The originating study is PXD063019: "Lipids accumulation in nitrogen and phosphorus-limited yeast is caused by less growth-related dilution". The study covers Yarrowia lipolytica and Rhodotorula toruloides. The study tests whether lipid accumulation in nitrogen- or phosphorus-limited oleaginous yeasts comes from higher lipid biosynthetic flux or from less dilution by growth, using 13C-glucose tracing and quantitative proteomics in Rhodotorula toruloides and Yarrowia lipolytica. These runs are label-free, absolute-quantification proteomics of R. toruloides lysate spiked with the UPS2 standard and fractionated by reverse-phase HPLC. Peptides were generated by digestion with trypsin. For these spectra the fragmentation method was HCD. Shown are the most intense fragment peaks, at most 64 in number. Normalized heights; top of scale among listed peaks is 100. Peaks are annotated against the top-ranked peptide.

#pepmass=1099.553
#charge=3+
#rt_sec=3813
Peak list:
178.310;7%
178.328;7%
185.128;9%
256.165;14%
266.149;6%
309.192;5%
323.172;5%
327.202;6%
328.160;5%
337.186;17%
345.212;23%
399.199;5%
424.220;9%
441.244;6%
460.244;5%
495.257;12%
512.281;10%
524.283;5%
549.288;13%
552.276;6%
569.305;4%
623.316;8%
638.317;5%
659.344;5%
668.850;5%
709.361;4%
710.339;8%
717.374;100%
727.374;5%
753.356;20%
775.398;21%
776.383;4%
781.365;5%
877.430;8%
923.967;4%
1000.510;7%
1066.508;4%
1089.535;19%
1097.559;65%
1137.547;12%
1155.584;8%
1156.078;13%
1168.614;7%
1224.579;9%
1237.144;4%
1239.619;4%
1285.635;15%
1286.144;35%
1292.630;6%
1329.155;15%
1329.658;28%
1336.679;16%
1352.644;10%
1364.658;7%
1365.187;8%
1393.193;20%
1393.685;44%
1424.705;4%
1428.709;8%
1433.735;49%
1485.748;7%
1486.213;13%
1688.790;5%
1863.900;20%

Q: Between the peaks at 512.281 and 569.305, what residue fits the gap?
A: Observed difference: 57.024. Matching residue: glycine (G). Residue mass: 57.021.

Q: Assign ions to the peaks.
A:
185.128  b2
256.165  b3
266.149  int. APP
309.192  b4-H2O
323.172  int. PPQ
327.202  b4
328.160  int. AAAN
337.186  int. AAPP
345.212  y3
424.220  b5-NH3
441.244  b5
460.244  y4
495.257  b6-NH3
512.281  b6
549.288  y10++
552.276  b7-NH3
569.305  b7
623.316  b8-NH3
638.317  b14-NH3++
668.850  y13++
709.361  b9-H2O
710.339  b9-NH3
717.374  y14++
727.374  b9
775.398  y7
1000.510  y9
1097.559  y10
1137.547  b13-H2O
1155.584  b13
1168.614  y11
1239.619  y12
1285.635  y25++
1286.144  y25++ isotope
1292.630  b14
1329.155  y26++
1329.658  y26++ isotope
1336.679  y13
1364.658  y27++
1393.193  y28++
1393.685  y28++ isotope
1428.709  y29++
1433.735  y14
1485.748  y30++
1863.900  b20

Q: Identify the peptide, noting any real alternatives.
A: {"LAAANAGASPYPAHPFGQAAPPAAPPQPAFDPTK": "firm, 99%"}

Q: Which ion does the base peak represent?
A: Assignment for m/z 717.374: y14++, i.e. the last 14 residues (PPAAPPQPAFDPTK), charge 2+.

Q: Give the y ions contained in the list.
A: y3, y4, y7, y9, y10, y11, y12, y13, y14, y25, y26, y27, y28, y29 and y30.

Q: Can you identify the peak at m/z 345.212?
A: Peak m/z 345.212 -> y3: the last 3 residues (PTK), charge 1+.

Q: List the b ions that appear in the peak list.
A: b2, b3, b4, b5, b6, b7, b9, b13, b14 and b20.